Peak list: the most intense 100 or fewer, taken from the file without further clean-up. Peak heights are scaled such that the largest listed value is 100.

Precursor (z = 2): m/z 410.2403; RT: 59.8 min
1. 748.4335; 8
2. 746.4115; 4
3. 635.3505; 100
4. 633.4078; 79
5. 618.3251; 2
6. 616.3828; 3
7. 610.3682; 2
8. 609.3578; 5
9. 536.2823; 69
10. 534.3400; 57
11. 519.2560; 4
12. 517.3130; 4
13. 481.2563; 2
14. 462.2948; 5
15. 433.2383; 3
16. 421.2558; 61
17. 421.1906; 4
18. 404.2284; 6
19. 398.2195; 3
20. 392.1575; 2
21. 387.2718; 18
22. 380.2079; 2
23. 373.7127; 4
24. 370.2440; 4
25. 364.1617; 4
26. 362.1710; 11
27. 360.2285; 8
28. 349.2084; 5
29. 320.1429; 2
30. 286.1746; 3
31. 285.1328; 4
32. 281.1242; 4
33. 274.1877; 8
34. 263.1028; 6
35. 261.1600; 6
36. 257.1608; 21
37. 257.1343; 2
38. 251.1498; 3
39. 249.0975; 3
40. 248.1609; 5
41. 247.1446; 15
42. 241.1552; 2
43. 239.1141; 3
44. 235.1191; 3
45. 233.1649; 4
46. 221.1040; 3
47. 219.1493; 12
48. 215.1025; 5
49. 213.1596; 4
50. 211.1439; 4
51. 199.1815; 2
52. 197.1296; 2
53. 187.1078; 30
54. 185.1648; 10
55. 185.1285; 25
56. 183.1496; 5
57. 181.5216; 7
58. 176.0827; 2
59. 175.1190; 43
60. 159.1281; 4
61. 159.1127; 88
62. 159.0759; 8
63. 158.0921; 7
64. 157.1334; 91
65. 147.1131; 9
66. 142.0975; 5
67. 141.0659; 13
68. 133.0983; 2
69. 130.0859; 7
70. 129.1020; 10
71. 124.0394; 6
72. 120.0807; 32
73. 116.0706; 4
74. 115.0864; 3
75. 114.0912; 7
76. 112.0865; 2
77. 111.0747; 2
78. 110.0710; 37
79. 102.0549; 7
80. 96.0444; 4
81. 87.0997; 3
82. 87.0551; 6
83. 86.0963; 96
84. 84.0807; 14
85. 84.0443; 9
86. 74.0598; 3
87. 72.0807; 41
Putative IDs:
1. ALVDFVR: near certain
Molecular formula: C38H62N10O10 | Precursor mass error: +1.2 ppm | Share of listed intensity explained: 55% | Backbone bonds with an ion: 6 of 6 | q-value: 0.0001 | Protein match: Alpha-galactosidase (TGME49_254880, S8FD94) | Location: 174-180 | Organism: Toxoplasma gondii | Residues whose order the peaks leave open: none
Annotation:
72.0807 imm(V)
86.0963 imm(L/I)
87.0997 imm(L/I) M+1
112.0865 imm(R-NH3)
120.0807 imm(F)
157.1334 a2
158.0921 y1-NH3
175.1190 y1
185.1285 b2
185.1648 int LV-CO
213.1596 int LV
215.1025 int VD
219.1493 int FV-CO
247.1446 int FV
257.1608 y2-NH3
263.1028 int DF
274.1877 y2
362.1710 int VDF
404.2284 y3-NH3
421.2558 y3
519.2560 y4-NH3
536.2823 y4
618.3251 y5-NH3
635.3505 y5
748.4335 y6
Another precursor seems to contribute: SVVFLVR, charge 2, m/z 410.26; its peaks: b2 187.1078, b3 286.1746, y3 387.2718, y4 534.3400, y5 633.4078

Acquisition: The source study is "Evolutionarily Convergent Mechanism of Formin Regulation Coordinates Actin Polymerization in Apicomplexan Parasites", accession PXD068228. The origin of the sample is Toxoplasma gondii ME49. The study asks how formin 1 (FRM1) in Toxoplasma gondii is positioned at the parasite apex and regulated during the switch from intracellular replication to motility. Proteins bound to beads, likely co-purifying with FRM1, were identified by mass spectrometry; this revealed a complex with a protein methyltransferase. Recorded for this sample: strain: ME49; extract: in-gel tryptic digest. The proteins had been digested by trypsin. The peptides were measured on Orbitrap Eclipse.